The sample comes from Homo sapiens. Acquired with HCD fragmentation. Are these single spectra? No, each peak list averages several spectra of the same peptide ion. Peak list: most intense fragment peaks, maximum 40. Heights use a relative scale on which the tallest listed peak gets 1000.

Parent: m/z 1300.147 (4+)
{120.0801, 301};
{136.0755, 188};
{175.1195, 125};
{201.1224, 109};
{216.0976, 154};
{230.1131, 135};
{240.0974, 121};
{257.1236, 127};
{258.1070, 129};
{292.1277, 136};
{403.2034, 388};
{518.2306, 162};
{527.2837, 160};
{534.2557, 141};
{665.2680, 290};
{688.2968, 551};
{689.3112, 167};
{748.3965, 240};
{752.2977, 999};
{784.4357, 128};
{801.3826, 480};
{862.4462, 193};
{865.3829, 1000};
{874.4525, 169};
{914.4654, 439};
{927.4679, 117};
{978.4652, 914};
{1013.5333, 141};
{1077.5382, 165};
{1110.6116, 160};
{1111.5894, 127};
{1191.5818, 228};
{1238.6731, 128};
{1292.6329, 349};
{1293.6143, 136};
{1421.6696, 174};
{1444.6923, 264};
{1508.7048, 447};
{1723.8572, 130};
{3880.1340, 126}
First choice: VDLQAKLDNLQQEIDFLTALYQAELSQMQTQISETNVILSM[Oxidation]DNNR (prob. 0.90)
Calculated monoisotopic mass: 5196.5595 Da
Protein match: Keratin, type II cytoskeletal 1 (KRT1, P04264)
Order not fixed by the main ion series: V1-A5, K6-L10, Q12-E13, I14-D15, F16-I32
Assigned peaks:
120.0801: imm. F
136.0755: imm. Y
175.1195: y1
201.1224: internal-LS
216.0976: internal-SQ
230.1131: internal-QT
240.0974: internal-QE-H2O
257.1236: internal-QQ
258.1070: internal-QE
292.1277: internal-YQ
403.2034: y3
518.2306: y4
527.2837: b5
665.2680: y5
688.2968: y6-CH4SO
689.3112: y6-CH4SO 13C
748.3965: b13++
752.2977: y6
801.3826: y7-CH4SO
862.4462: b15++
865.3829: y7
914.4654: y8-CH4SO
927.4679: b16-NH3++
978.4652: y8
1013.5333: y9-CH4SO
1077.5382: y9
1110.6116: b10
1191.5818: y10
1238.6731: b11
1292.6329: y11
1421.6696: y12
1444.6923: y13-CH4SO
1508.7048: y13